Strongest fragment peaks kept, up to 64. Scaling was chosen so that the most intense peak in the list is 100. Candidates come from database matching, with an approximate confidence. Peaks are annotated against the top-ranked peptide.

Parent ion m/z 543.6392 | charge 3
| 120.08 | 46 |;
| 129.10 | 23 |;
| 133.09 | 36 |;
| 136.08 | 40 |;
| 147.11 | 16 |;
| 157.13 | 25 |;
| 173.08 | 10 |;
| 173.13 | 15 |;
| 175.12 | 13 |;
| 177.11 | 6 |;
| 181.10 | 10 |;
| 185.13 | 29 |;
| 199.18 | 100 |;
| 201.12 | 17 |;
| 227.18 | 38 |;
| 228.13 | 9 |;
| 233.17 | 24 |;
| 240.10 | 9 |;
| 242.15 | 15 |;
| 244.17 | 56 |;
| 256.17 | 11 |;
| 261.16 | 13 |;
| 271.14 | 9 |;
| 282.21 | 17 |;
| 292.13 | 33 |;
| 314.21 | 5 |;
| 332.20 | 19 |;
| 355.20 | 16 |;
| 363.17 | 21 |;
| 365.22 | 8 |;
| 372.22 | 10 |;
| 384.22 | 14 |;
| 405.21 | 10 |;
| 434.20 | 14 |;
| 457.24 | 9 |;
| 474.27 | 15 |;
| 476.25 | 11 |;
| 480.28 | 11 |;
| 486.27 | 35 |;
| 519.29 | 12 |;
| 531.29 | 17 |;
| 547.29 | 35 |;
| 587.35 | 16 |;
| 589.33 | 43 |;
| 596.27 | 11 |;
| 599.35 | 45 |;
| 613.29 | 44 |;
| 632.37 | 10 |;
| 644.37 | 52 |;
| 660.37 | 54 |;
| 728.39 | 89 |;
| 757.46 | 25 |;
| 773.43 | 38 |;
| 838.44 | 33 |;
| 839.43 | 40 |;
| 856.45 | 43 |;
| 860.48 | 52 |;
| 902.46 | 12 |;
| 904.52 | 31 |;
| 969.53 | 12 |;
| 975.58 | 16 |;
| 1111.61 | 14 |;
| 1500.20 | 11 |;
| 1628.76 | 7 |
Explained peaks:
199.18	a2
728.39	y6
244.17	y2
660.37	b6
599.35	y5
856.45	y7
589.33	b5
839.43	y7-NH3
136.08	imm(Y)
227.18	b2
486.27	y4
292.13	YQ internal
838.44	y7-H2O
185.13	AL internal
157.13	AL-CO internal
129.10	y1-H2O
363.17	YQA internal
355.20	y3-NH3
147.11	y1
242.15	LQ internal
384.22	QAAL internal
434.20	YQAA internal
1111.61	y10
969.53	y8
476.25	IYQA internal
256.17	AAL internal
405.21	IYQ internal
372.22	y3
632.37	a6
271.14	QAA internal
228.13	LN internal
Leading candidate: LIYQAALQELNQPK
Match confidence: very strong, 99%
PTMs: none
Elemental formula: C74H121N19O22
Monoisotopic mass: 1627.8934 Da
Explained intensity: 58%
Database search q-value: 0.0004
Neutral mass: 1627.896 Da
Order taken from the database: Y3-Q4

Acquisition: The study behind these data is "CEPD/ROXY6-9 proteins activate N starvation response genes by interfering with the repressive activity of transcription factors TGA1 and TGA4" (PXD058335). Derived from Arabidopsis thaliana. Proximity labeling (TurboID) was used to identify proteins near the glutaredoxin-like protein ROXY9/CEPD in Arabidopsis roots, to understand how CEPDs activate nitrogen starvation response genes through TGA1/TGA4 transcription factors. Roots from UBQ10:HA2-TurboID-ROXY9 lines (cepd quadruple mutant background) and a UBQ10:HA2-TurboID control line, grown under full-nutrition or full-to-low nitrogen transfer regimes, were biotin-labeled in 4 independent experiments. Conditions of this sample: strain: Col-0; material: root; treatment: biotin 150 µM, 1 h; extract: streptavidin pull-down of biotinylated proteins. Digestion: trypsin. The instrument was Q Exactive HF. Fragment peaks have been charge-reduced to 1+ wherever their charge could be determined.